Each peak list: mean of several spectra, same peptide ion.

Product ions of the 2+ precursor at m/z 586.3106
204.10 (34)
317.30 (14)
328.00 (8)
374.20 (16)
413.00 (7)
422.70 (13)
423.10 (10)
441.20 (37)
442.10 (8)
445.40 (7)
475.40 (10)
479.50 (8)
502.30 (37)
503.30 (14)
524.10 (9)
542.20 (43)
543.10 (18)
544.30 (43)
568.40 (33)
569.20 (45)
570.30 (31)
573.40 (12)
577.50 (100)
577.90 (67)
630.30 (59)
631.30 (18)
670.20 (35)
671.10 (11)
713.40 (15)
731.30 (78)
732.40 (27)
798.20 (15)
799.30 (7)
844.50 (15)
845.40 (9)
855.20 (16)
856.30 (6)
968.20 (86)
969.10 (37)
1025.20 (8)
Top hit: C[+39.9949]AIITGAGAGIGK (99%)
Mods: cyclised carbamidomethylation on C1; Theoretical neutral mass: 1170.6067 Da; Explained intensity: 78%; Backbone bonds with an ion: 10 of 12; Protein: 7alpha-hydroxysteroid dehydrogenase (hdhA, P0AET8); Species: Escherichia coli
Labelled peaks: 204.10: y2; 317.30: y3; 374.20: y4; 445.40: y5; 502.30: y6; 573.40: y7; 630.30: y8; 731.30: y9; 844.50: y10; 422.70: y10^2+; 479.50: y11^2+; 328.00: b3; 441.20: b4; 542.20: b5; 670.20: b7; 798.20: b9; 855.20: b10; 968.20: b11; 713.40: y9-H2O; 423.10: b4-H2O; 524.10: b5-H2O; 413.00: a4; 577.50: parent-H2O^2+; 442.10: b4 isotope; 503.30: y6 isotope; 543.10: b5 isotope; 631.30: y8 isotope; 671.10: b7 isotope; 732.40: y9 isotope; 799.30: b9 isotope; 845.40: y10 isotope; 856.30: b10 isotope; 969.10: b11 isotope

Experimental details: Species sampled: Escherichia coli. The fragments were produced by CID. Low-resolution MS/MS; allow 0.5 m/z on fragment masses.